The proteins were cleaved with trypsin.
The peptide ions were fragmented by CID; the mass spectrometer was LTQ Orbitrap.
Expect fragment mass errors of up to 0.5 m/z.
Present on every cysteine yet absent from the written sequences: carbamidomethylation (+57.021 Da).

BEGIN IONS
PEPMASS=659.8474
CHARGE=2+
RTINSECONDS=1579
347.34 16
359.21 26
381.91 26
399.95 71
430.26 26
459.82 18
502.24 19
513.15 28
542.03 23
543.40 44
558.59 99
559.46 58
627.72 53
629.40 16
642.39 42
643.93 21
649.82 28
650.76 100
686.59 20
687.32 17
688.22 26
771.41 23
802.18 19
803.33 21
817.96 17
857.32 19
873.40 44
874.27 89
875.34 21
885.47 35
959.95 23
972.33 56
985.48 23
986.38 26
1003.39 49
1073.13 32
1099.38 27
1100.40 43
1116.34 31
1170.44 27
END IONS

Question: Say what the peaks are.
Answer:
y_3	359.21
y_4	430.26
y_5	543.40
parent-H2O++	650.76
y_7	771.41
y_8	885.47
y_9	972.33
y_10	1100.40

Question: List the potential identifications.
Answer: M[+15.9949]AQSNIDLALAR [99%]

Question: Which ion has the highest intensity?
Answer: m/z 650.76 = parent-H2O++; the whole peptide after loss of water.